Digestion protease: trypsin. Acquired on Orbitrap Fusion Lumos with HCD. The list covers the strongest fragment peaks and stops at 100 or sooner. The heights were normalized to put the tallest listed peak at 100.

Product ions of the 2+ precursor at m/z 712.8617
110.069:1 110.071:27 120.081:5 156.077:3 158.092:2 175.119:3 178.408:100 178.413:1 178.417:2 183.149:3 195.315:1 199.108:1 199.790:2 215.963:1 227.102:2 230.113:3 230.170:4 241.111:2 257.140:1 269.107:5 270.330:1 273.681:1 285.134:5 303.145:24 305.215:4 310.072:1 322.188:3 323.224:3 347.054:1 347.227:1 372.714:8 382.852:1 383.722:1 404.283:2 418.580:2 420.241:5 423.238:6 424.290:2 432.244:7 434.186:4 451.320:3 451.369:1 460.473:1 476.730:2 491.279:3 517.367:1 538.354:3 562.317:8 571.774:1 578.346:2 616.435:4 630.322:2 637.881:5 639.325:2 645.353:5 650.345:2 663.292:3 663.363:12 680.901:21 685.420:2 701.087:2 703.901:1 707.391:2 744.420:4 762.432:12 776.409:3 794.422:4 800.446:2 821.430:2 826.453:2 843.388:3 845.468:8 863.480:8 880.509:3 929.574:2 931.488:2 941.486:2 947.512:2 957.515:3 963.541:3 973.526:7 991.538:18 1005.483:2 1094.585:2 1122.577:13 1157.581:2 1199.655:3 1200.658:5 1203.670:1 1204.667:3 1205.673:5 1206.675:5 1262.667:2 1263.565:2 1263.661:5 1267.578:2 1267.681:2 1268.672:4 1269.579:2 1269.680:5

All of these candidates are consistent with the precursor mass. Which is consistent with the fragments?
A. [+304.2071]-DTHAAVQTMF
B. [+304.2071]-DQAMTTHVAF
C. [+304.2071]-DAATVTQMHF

Best fit: C

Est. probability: 0.99
Identified fragments: 110.07 -> imm H; 120.08 -> imm F; 285.13 -> y2-H2O; 303.15 -> y2; 305.22 -> cleaved tag; 420.24 -> b1; 434.19 -> y3; 491.28 -> b2; 562.32 -> b3; 630.32 -> b9^2+; 645.35 -> b4-H2O; 663.29 -> y5; 663.36 -> b4; 744.42 -> b5-H2O; 762.43 -> b5; 845.47 -> b6-H2O; 863.48 -> b6; 963.54 -> a7; 973.53 -> b7-H2O; 991.54 -> b7; 1005.48 -> y9; 1094.59 -> a8; 1122.58 -> b8